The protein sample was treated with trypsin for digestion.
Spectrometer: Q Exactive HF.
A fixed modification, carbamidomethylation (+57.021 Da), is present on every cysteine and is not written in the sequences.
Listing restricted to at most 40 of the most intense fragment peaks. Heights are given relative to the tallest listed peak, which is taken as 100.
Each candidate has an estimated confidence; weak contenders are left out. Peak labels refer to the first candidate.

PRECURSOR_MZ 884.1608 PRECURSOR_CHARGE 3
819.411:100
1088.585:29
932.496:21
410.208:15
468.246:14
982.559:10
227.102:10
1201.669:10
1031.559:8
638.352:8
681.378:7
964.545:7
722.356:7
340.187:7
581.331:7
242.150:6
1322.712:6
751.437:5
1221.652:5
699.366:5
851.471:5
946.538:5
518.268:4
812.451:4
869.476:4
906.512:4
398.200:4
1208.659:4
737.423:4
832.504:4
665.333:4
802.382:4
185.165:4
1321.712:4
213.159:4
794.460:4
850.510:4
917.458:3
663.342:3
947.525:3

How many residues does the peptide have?
The peptide is 26 residues long.

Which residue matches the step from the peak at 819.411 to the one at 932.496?
Subtraction gives 113.085, which matches the residue mass of leucine or isoleucine (L/I) (113.084).

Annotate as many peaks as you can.
518.268  y5
665.333  y6 +F
722.356  y7 +G
819.411  y8 +P
410.208  y8++
932.496  y9 +I
1031.559  y10 +V
1088.585  y11 +G
1201.669  y12 +L
699.366  b7
812.451  b8 +L
869.476  b9 +G
982.559  b10 +L
1208.659  b12 +PE
802.382  y8-NH3
964.545  b10-H2O
185.165  internal VI-CO
213.159  internal VI
227.102  internal PE
242.150  internal QL
340.187  internal LPE
468.246  internal PELQ
581.331  internal PELQL
638.352  internal PELQLG

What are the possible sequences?
1) ISTPTAQLGLPELQLGVIPGFGGTQR (99%)